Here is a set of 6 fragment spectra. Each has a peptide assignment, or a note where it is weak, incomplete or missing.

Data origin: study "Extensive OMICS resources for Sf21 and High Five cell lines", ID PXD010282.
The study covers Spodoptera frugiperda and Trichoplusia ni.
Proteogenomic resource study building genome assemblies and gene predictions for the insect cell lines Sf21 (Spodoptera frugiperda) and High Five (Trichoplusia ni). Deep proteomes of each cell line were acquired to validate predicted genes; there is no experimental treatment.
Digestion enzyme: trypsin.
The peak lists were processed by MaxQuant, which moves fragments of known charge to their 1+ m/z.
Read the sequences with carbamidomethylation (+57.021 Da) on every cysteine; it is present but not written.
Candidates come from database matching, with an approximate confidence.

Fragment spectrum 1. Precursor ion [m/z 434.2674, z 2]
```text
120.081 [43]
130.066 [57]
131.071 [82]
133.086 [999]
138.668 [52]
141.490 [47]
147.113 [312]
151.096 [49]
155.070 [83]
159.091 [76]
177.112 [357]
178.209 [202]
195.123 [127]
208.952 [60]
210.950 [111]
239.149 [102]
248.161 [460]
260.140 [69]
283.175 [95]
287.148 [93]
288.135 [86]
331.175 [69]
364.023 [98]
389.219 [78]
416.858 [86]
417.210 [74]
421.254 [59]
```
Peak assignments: -
Candidates, best first: none found
Measured neutral mass: 866.520 Da

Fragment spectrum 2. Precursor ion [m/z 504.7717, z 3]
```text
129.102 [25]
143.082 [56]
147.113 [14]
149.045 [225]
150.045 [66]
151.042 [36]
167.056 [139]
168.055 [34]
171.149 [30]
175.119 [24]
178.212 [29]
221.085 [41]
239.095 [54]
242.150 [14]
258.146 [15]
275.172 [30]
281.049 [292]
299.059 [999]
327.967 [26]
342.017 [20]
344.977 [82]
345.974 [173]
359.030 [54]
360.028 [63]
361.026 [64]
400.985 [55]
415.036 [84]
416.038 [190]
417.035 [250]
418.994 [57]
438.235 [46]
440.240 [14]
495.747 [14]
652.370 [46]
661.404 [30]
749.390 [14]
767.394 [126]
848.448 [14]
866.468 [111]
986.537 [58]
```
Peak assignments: -
Candidates, best first: not identified
Measured neutral mass: 1511.293 Da

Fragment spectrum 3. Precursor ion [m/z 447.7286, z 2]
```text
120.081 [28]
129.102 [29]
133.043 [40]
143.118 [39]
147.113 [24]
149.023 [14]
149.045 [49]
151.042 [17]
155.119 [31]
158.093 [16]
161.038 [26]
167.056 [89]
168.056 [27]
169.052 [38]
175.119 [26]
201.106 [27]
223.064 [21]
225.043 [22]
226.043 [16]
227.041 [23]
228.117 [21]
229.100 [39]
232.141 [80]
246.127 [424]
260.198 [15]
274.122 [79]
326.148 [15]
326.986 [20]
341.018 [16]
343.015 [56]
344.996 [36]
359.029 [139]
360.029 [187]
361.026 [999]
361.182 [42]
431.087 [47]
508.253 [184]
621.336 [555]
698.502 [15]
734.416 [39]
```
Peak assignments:
175.12 y1
232.14 y2
361.18 y3
508.25 y4
621.34 y5
734.42 y6
274.12 b2
158.09 y1-NH3
133.04 a1
246.13 a2
120.08 immonium F
Candidates, best first:
#1 CILFEGR (95%)
Molecular formula: C39H63N11O11S
Calculated mass: 893.4429 Da
Error: -0.3 ppm
Intensity explained: 42%
Measured neutral mass: 893.443 Da

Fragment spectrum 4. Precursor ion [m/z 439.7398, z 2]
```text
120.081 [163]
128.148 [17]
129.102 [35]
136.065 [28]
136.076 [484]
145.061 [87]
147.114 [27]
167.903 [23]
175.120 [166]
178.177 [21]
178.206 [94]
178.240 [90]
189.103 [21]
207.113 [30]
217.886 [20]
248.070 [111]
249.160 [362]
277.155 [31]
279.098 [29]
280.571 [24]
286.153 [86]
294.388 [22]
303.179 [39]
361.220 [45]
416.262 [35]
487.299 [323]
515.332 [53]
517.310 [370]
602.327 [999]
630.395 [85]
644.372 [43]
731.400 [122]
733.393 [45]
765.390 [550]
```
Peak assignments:
175.12 y1
303.18 y2
416.26 y3
487.30 y4
602.33 y5
765.39 y6
277.16 b2
286.15 y2-NH3
249.16 a2
279.10 internal YD
136.08 immonium Y
Candidates, best first:
#1 LYDALQR (98%)
Molecular formula: C39H63N11O12
Calculated mass: 877.4658 Da
Error: -0.8 ppm
Intensity explained: 66%
Protein's organism: Trichoplusia ni
Measured neutral mass: 877.465 Da

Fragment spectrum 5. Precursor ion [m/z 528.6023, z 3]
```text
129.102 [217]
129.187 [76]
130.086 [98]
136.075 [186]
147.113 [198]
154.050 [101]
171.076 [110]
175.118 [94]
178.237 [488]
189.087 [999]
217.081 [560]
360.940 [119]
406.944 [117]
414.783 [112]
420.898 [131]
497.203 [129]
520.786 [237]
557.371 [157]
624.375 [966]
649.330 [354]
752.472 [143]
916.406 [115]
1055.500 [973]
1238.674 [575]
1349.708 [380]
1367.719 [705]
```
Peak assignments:
147.11 y1
624.38 y6
752.47 y7
1238.67 y13
1367.72 y14
217.08 b2
129.10 y1-H2O
130.09 y1-NH3
1349.71 y14-H2O
189.09 a2
Candidates, best first:
#1 SEEGSGDGIKPPSPVK (90%)
Molecular formula: C67H110N18O26
Calculated mass: 1582.7839 Da
Error: +0.8 ppm
Intensity explained: 58%
Protein's organism: Trichoplusia ni
Measured neutral mass: 1582.785 Da

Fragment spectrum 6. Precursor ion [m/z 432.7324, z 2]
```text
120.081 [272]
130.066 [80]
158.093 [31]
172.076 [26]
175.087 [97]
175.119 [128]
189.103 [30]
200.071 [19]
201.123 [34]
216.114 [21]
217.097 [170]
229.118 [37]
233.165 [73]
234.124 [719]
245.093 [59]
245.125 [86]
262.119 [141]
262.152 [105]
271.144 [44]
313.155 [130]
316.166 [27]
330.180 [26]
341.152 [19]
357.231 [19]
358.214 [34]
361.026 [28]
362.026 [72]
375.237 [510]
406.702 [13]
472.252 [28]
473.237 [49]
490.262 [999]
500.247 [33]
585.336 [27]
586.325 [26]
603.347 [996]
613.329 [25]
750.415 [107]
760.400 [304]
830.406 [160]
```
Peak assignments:
175.12 y1
262.15 y2
375.24 y3
490.26 y4
603.35 y5
750.42 y6
262.12 b2
158.09 y1-NH3
245.13 y2-NH3
472.25 y4-H2O
473.24 y4-NH3
585.34 y5-H2O
586.33 y5-NH3
245.09 b2-NH3
234.12 a2
201.12 internal LS
229.12 internal ID
120.08 immonium F
Candidates, best first:
#1 NFIDLSR (98%)
Molecular formula: C38H61N11O12
Calculated mass: 863.4501 Da
Error: +0.2 ppm
Intensity explained: 75%
Protein's organism: Trichoplusia ni
Measured neutral mass: 863.450 Da